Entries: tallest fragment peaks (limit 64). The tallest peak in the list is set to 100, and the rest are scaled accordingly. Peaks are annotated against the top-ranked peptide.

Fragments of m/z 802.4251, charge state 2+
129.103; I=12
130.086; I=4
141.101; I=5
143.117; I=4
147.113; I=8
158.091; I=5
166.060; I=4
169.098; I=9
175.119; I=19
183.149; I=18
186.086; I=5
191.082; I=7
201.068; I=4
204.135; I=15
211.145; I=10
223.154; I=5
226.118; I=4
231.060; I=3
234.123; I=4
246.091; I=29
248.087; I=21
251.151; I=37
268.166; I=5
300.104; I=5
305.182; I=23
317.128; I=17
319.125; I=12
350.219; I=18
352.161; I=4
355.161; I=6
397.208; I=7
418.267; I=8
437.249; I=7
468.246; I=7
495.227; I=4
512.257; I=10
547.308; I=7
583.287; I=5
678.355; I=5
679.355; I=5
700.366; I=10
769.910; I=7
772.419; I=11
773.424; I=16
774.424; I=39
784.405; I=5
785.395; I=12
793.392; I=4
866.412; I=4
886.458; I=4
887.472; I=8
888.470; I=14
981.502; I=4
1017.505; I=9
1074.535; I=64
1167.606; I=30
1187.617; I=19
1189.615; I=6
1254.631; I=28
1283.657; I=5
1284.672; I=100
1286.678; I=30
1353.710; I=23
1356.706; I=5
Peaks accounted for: y1+ +R (175.119), y6+ (700.366), y10+ (1167.606), y11+ +S (1254.631), y12+ +V (1353.710), b2+ +LH (251.151), b3+ +V (350.219), b4+ +S (437.249), y1-NH3+ (158.091), b8-NH3+ (887.472), a2+ (223.154), int(PQLE) (468.246)
Candidate: LHVSPQLEPDELAR
How sure: high
Runners-up: none close
Molecular formula: C70H114N20O23; Monoisotopic mass: 1602.8366 Da; Error: -0.6 ppm; Intensity explained: 23%; Bond coverage: 5 of 13; Species: Streptomyces rimosus; Observed mass: 1602.836 Da

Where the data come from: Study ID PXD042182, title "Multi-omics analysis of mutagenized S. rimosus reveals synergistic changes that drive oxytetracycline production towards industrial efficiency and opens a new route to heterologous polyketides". Derived from Streptomyces rimosus subsp. rimosus. Experimental condition: material: cells. Peptides were produced with trypsin as the protease. The instrument was Q Exactive HF. Where isotope peaks gave a fragment's charge, it was converted to its singly charged m/z.